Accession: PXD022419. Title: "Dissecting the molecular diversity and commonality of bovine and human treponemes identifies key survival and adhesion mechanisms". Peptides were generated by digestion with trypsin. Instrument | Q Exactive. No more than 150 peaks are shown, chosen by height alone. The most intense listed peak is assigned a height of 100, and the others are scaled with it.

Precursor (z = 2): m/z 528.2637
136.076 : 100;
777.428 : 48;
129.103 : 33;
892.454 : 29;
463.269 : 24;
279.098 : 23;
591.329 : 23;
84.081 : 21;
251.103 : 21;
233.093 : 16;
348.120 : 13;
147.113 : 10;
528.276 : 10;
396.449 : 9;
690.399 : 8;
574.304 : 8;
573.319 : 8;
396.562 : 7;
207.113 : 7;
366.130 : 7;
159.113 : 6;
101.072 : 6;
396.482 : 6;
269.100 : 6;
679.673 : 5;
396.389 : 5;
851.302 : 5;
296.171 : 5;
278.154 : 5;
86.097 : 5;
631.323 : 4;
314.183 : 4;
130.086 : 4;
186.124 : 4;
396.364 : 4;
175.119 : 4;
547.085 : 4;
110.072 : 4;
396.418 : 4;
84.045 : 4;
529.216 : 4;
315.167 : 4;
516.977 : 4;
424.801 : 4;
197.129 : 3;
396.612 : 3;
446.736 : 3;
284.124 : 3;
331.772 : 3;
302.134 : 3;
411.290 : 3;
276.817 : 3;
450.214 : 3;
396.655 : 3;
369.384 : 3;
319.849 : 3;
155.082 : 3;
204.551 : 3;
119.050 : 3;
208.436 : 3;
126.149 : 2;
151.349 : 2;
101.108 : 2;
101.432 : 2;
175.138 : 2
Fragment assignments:
y1 +K: 147.11
y2 +M: 278.15
y4 +GK: 463.27
y5 +Q: 591.33
y5^2: 296.17
y6 +V: 690.40
y7 +S: 777.43
y8 +D: 892.45
y8^2: 446.74
b2 +YD: 279.10
b3 +S: 366.13
y1-H2O: 129.10
y1-NH3: 130.09
y5-NH3: 574.30
b3-H2O: 348.12
a2: 251.10
internal GK: 186.12
internal DSV-H2O: 284.12
internal DSV: 302.13
internal QGK: 314.18
internal SVQ: 315.17
Imm-Q-NH3: 84.05
Imm-K-NH3: 84.08
Imm-Q: 101.07
Imm-K: 101.11
Imm-Y: 136.08
Ranking:
- YDSVQGKMK - 0.99
Formula: C45H74N12O15S; Theoretical neutral mass: 1054.5117 Da; Precursor error: +1.1 ppm; Intensity explained: 70%; Bond coverage: 7 of 8; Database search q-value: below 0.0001; Measured neutral mass: 1054.513 Da